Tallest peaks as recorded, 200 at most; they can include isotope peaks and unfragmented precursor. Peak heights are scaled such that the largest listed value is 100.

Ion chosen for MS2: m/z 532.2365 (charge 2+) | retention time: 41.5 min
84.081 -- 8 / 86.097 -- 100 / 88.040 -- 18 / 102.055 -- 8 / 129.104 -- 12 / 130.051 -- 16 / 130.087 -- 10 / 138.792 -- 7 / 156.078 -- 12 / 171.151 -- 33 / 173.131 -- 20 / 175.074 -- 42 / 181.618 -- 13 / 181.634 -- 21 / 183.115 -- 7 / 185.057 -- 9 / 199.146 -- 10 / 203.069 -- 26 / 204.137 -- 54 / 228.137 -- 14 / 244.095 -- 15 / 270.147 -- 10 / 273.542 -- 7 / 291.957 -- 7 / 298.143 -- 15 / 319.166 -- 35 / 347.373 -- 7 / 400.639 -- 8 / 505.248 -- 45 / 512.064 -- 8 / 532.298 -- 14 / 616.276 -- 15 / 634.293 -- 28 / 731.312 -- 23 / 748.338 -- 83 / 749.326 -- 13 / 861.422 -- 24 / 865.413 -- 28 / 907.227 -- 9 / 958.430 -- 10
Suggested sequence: DSLNEWDGK (99%)
Modifications: none; Molecular formula: C45H66N12O18; Precursor mass error: -3.2 ppm; Observed mass: 1062.458 Da
Ions assigned: 204.14: y2 +GK | 319.17: y3 +D | 505.25: y4 +W | 634.29: y5 +E | 748.34: y6 +N | 861.42: y7 +L | 203.07: b2 +DS | 129.10: y1-H2O | 130.09: y1-NH3 | 616.28: y5-H2O | 731.31: y6-NH3 | 185.06: b2-H2O | 298.14: b3-H2O | 88.04: a1 | 175.07: a2 | 228.14: internal LN | 244.10: internal NE | 84.08: imm. K-NH3 | 86.10: imm. L/I

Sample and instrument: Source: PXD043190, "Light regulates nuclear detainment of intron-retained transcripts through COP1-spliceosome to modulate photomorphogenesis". Organism: Arabidopsis thaliana. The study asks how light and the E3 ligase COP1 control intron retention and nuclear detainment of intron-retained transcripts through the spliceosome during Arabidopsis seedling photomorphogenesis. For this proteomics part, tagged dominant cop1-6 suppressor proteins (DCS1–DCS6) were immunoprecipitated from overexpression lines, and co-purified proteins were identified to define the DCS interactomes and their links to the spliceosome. Sample conditions: genotype: DCS1 overexpression (YFP tag); treatment: immunoprecipitation bait DCS1 (YFP tag). Peptides were generated by digestion with trypsin. Spectra were recorded on Orbitrap Fusion using HCD fragmentation.